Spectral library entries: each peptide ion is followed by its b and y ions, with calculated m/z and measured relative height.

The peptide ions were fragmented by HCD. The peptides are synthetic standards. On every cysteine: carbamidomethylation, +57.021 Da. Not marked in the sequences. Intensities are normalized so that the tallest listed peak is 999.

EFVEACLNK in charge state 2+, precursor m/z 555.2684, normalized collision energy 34
147.113	240	y1
261.156	447	y2
267.639	14	y4 2+
277.118	348	b2
374.240	248	y3
376.187	41	b3
490.747	13	y8 2+
534.270	340	y4
605.308	739	y5
734.350	999	y6
833.419	588	y7
980.487	21	y8

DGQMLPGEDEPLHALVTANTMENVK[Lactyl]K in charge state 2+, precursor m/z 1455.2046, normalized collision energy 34
173.056	50	b2
301.114	999	b3
347.229	410	y2
432.155	268	b4
446.297	112	y3
545.239	101	b5
560.340	135	y4
689.383	93	y5
1035.514	121	y8
1106.551	101	y9
1183.089	75	y21 2+
1207.599	108	y10
1306.667	120	y11

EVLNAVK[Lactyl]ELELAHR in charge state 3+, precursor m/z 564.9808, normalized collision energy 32
156.593	12	y2 2+
175.119	522	y1
192.111	5	y3 2+
229.118	999	b2
248.653	35	y4 2+
312.178	412	y2
313.174	70	y5 2+
342.202	82	b3
369.716	46	y6 2+
383.215	419	y3
434.238	28	y7 2+
456.245	19	b4
478.258	22	b8 2+
496.299	487	y4
527.282	50	b5
534.296	637	y8 2+
534.800	461	b9 2+
583.830	334	y9 2+
619.349	300	y10 2+
625.342	589	y5
626.351	204	b6
676.370	236	y11 2+
732.912	284	y12 2+
738.426	451	y6
782.446	8	y13 2+
826.467	8	b7
867.468	682	y7
955.509	7	b8
1067.584	454	y8
1068.594	447	b9
1166.653	93	y9
1237.690	18	y10

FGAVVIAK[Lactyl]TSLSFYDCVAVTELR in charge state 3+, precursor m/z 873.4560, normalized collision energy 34
175.119	309	y1
288.203	700	y2
474.271	125	b5
587.355	128	b6
688.399	38	y6
787.467	106	y7
1159.672	411	b11
1246.704	999	b12

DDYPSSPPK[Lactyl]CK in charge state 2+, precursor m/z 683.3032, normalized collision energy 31
147.113	999	y1
231.061	746	b2
307.143	62	y2
394.124	105	b3
486.745	33	y8 2+
491.177	34	b4
568.276	95	y9 2+
578.209	149	b5
788.397	63	y6
875.429	68	y7
1059.463	10	b9
1135.545	38	y9
1250.572	86	y10

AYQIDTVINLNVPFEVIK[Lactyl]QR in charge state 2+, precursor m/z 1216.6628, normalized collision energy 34
175.119	114	y1
235.108	102	b2
303.178	68	y2
363.166	327	b3
476.250	87	b4
503.294	133	y3
591.277	50	b5
616.378	93	y4
692.325	65	b6
715.446	113	y5
791.393	64	b7
844.489	35	y6
904.477	24	b8
991.557	16	y7
1088.610	999	y8
1131.604	39	b10
1187.678	222	y9
1301.721	418	y10
1414.805	197	y11
1528.848	423	y12
1641.932	380	y13
1741.001	78	y14
1842.048	37	y15
1957.075	48	y16

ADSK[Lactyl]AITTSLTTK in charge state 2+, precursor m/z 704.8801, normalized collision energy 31
147.113	434	y1
187.071	93	b2
248.160	204	y2
274.103	489	b3
349.208	366	y3
462.292	95	y4
549.324	332	y5
568.332	85	y10 2+
611.848	11	y11 2+
650.372	430	y6
669.362	484	y12 2+
751.420	951	y7
860.436	48	b8
864.504	799	y8
935.541	999	y9
1135.657	79	y10
1222.689	21	y11

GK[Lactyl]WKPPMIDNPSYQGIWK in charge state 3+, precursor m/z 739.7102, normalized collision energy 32
147.113	317	y1
258.145	999	b2
333.192	343	y2
335.190	117	b5 2+
383.716	136	b6 2+
441.229	12	y7 2+
444.224	68	b3
446.276	32	y3
489.756	381	y8 2+
604.291	14	y10 2+
669.372	164	b5
712.356	77	b12 2+
766.425	108	b6
794.420	95	y6
823.406	515	y14 2+
881.452	256	y7
886.427	29	b15 2+
887.453	125	y15 2+
897.465	238	b7
978.504	540	y8
980.493	169	y16 2+
1010.549	241	b8
1092.547	47	y9
1207.574	103	y10
1239.619	22	b10
1320.658	30	y11
1423.704	26	b12

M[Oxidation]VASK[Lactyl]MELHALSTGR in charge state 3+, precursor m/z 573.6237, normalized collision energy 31
175.119	294	y1
247.111	484	b2
267.156	10	y5 2+
318.148	249	b3
333.188	68	y3
371.204	220	y7 2+
405.180	9	b4
420.220	383	y4
427.746	134	y8 2+
489.735	63	b8 2+
492.267	123	y9 2+
533.304	365	y5
557.787	309	y10 2+
604.341	599	y6
605.296	3	b5
650.325	2	b11 2+
657.845	198	y11 2+
693.841	20	b12 2+
701.361	503	y12 2+
736.880	999	y13 2+
741.400	560	y7
744.365	8	b13 2+
786.414	66	y14 2+
854.484	253	y8
865.379	22	b7
978.463	29	b8
983.527	235	y9
1114.567	218	y10
1314.683	2	y11

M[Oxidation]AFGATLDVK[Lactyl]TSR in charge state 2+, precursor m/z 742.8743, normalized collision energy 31
175.119	999	y1
219.080	653	b2
262.151	152	y2
363.199	230	y3
366.148	543	b3
423.170	101	b4
494.207	173	b5
496.275	232	y8 2+
612.302	29	b11 2+
662.383	247	y5
777.410	524	y6
890.494	127	y7
991.542	293	y8
1062.579	117	y9
1119.600	771	y10
1266.669	460	y11
1337.706	133	y12